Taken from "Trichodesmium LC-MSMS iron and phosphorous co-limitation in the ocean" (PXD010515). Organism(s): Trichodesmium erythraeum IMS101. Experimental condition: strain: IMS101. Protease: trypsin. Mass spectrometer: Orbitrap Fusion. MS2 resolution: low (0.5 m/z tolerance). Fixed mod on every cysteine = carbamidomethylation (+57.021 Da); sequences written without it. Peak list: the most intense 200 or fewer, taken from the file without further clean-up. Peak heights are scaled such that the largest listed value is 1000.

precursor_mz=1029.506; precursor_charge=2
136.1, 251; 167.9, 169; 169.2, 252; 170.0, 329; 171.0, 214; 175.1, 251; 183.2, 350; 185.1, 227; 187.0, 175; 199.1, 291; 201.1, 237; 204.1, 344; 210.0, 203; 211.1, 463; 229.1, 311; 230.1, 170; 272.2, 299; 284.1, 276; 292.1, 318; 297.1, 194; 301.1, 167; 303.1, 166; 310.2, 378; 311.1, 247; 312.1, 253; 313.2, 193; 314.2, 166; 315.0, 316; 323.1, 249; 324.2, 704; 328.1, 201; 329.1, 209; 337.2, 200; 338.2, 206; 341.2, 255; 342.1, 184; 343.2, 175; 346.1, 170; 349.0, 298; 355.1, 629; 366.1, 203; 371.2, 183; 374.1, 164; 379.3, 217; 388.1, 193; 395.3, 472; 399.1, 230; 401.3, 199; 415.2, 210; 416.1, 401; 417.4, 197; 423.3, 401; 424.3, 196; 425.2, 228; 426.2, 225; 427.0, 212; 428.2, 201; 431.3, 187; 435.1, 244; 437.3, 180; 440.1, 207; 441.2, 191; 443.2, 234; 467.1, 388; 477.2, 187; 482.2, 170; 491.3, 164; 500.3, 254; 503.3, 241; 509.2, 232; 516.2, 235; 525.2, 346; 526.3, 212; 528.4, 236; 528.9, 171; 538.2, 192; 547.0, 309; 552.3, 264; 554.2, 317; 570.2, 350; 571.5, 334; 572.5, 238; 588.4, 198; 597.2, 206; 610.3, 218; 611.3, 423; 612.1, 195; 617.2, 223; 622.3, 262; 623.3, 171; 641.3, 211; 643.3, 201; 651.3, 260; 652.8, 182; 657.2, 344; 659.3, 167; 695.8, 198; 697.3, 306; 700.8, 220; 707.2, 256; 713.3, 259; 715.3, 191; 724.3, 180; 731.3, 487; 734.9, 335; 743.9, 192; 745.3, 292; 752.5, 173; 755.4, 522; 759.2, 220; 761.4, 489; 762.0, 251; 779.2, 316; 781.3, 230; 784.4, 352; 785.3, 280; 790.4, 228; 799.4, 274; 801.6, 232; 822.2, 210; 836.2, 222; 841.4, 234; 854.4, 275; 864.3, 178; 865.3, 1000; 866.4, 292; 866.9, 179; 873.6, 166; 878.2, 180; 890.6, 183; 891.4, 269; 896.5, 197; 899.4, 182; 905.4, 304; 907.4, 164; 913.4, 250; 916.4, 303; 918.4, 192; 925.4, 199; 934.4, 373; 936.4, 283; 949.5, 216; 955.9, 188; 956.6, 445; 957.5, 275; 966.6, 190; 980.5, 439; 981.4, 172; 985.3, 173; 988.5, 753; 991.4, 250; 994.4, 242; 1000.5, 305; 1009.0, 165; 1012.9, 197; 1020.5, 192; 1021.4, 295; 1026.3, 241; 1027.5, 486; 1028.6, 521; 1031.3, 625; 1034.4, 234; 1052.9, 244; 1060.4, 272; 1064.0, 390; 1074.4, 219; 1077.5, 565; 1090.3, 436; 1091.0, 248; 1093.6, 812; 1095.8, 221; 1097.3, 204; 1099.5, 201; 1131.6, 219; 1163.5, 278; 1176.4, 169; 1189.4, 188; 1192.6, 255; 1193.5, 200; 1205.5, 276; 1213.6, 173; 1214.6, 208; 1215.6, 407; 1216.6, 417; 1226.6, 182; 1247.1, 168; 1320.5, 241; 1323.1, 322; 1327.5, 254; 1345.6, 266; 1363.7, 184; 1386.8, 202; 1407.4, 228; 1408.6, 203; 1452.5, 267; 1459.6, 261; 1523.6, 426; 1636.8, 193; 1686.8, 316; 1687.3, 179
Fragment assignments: 425.2 [y3 +DYK], 554.2 [y4 +E], 611.3 [y5 +G], 905.4 [y7 +FF], 1205.5 [y10 +GKD], 1320.5 [y11 +N(+0.98)], 1407.4 [y12 +S], 423.3 [b4], 651.3 [b6 +LD], 956.6 [b17²⁺], 169.2 [a2], 292.1 [y2-H2O or b3-H2O], 310.2 [y2 or b3], 136.1 [immonium Y], 612.1 [y5+i], 1408.6 [y12+i]
Peptide: VPILLDSN(+0.98)GKDFFGEDYK (prob. 0.55)
Precursor neutral mass: 2056.997 Da